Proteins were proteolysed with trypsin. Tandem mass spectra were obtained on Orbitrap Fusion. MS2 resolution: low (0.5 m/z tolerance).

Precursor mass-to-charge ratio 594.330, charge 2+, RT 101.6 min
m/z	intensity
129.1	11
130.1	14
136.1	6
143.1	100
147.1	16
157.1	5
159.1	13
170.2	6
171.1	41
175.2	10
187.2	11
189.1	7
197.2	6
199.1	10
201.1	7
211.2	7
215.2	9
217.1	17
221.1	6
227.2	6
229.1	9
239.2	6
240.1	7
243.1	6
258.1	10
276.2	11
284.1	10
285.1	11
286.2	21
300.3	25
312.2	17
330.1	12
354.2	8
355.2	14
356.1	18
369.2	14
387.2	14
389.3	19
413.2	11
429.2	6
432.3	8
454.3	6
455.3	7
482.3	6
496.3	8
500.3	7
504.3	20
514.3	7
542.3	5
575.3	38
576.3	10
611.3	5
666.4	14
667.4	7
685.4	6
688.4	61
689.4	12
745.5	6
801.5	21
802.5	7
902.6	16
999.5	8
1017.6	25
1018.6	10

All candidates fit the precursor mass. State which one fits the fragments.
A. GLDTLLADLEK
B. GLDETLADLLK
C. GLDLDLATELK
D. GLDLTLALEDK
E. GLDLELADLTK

GLDTLLADLEK (A). Compare the matched b and y ions: 13 for A, 6 for B, 7 for C, 9 for D and 5 for E.

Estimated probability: 0.99
Fragment annotation: 129.1 [y1-H2O], 130.1 [y1-NH3], 143.1 [a2], 147.1 [y1], 171.1 [b2], 258.1 [a3 or y2-H2O], 276.2 [y2], 286.2 [b3], 369.2 [b4-H2O], 387.2 [b4], 389.3 [y3], 482.3 [b5-H2O], 500.3 [b5], 504.3 [y4], 575.3 [y5], 576.3 [y5 isotope], 666.4 [b7-H2O], 667.4 [b7-H2O isotope], 688.4 [y6], 689.4 [y6 isotope], 801.5 [y7], 802.5 [y7 isotope], 902.6 [y8], 999.5 [y9-H2O], 1017.6 [y9], 1018.6 [y9 isotope]